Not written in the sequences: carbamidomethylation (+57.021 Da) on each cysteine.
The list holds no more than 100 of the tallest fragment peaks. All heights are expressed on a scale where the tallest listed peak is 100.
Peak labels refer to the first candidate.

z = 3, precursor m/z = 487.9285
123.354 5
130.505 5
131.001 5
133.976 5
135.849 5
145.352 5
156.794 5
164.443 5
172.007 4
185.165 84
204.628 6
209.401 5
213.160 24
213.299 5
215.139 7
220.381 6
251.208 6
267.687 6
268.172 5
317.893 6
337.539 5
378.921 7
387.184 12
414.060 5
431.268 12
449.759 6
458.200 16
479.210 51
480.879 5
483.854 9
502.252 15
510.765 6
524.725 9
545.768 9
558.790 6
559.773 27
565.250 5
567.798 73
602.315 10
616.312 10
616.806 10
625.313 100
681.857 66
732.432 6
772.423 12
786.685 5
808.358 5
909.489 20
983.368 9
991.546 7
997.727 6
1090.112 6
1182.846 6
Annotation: 772.423 (y(7)), 909.489 (y(8)), 567.798 (y(10)++), 625.313 (y(11)++), 681.857 (y(12)++), 213.160 (b(2)), 510.765 (b(9)++), 616.312 (b(11)++), 558.790 (y(10)-H2O++), 616.806 (y(11)-NH3++), 502.252 (b(9)-NH3++), 185.165 (a(2))
Suggested sequence: VIDPQHSDKPNVL [99%]
Elemental formula: C64H104N18O21; Calculated mass: 1460.7623 Da; Mass error: +0.9 ppm

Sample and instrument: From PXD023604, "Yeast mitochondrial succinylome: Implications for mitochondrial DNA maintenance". Species: Saccharomyces cerevisiae. Experimental condition: material: mitochondria (mitoplasts); genotype: wild type; extract: anti-succinyllysine enrichment. Digestion was done with trypsin. The instrument in this experiment was LTQ Orbitrap Elite; ions were fragmented by HCD.